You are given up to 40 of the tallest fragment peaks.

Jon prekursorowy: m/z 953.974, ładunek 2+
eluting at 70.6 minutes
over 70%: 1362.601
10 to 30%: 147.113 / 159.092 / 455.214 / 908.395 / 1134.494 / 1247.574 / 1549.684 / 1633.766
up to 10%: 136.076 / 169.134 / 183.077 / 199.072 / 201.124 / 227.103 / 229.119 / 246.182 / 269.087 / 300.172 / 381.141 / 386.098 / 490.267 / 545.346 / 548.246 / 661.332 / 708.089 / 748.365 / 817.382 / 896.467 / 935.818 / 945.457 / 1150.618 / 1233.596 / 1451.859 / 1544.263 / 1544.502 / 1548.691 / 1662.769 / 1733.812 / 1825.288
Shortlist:
1. DRFEISC(+57.02)PELDWLVK | 0.80
2. DRFEISC(+57.02)PELDWIVK | 0.15
Leucine and isoleucine cannot be told apart here.
Ions assigned under the best match:
147.113: y1
159.092: imm W
201.124: internal IS
227.103: internal PE
229.119: internal LD
246.182: y2
300.172: internal WL
455.214: internal PELD
545.346: y4
548.246: b4
661.332: b5
748.365: b6
896.467: y14++
908.395: b7
945.457: parent-NH3++
1134.494: b9
1247.574: b10
1362.601: b11
1548.691: b12
1549.684: b12 13C

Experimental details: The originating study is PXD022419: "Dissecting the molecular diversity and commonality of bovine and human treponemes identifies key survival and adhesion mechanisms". The sample: organism: Treponema phagedenis; material: cell pellet. Peptides were generated by digestion with trypsin. Data were collected on Q Exactive.